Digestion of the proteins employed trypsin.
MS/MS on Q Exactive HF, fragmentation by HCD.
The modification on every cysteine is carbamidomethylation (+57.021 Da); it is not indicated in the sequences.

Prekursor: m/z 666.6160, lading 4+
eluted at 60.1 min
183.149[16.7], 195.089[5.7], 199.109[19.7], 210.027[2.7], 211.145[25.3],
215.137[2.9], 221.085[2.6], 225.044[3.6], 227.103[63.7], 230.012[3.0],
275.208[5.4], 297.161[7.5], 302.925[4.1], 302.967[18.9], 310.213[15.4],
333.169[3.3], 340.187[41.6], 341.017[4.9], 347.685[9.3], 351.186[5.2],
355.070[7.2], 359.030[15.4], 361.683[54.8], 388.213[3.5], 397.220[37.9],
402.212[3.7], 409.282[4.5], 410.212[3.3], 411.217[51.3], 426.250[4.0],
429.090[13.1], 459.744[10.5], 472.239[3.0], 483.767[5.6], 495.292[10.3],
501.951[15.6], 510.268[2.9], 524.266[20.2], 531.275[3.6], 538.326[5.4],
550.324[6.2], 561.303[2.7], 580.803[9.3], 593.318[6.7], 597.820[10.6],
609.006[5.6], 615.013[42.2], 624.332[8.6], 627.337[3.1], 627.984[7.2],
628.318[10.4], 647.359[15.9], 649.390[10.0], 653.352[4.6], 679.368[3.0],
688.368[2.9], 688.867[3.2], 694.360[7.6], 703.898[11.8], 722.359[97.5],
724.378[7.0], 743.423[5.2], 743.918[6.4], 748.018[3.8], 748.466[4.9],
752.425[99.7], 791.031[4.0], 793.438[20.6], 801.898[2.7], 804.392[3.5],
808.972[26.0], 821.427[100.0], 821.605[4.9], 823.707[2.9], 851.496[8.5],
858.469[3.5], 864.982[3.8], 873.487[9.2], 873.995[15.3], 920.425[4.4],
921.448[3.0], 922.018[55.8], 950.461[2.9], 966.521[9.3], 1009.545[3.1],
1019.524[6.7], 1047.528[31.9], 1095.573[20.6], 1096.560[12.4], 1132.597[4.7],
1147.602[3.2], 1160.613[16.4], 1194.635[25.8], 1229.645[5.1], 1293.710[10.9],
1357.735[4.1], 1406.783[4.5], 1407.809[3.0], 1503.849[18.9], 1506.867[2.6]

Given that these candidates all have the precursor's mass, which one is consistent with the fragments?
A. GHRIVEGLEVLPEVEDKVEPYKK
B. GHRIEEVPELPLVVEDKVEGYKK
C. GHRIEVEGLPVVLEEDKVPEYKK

Option: B; peptide: GHRIEEVPELPLVVEDKVEGYKK.

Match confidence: 99%
What each peak is: LP-CO internal at 183.149, b2 at 195.089, PE-CO internal at 199.109, LP internal at 211.145, PE internal at 227.103, y2 at 275.208, b5++ at 297.161, PLV internal at 310.213, PEL internal at 340.187, b3 at 351.186, b6++ at 361.683, b7-H2O++ at 402.212, PLVV internal at 409.282, b7++ at 411.217, y7++ at 426.250, b8++ at 459.744, VEDK internal at 472.239, y8++ at 483.767, y4 at 495.292, y13+++ at 501.951, b9++ at 524.266, PLVVE internal at 538.326, PELPL internal at 550.324, b10++ at 580.803, b5 at 593.318, y10++ at 597.820, y16+++ at 615.013, y5 at 624.332, y11++ at 647.359, PELPLV internal at 649.390, PLVVED internal at 653.352, a6 at 694.360, y12++ at 703.898, b6 at 722.359, y13-H2O++ at 743.423, y13-NH3++ at 743.918, y13++ at 752.425, a7 at 793.438, b7-NH3 at 804.392, y14++ at 808.972, b7 at 821.427, y7 at 851.496, y15-NH3++ at 864.982, y15++ at 873.487, y15++ M+1 at 873.995, y16++ at 922.018, y8 at 966.521, a9 at 1019.524, b9 at 1047.528, y9 at 1095.573, b10 at 1160.613, y10 at 1194.635, y11 at 1293.710, y12 at 1406.783, y13 at 1503.849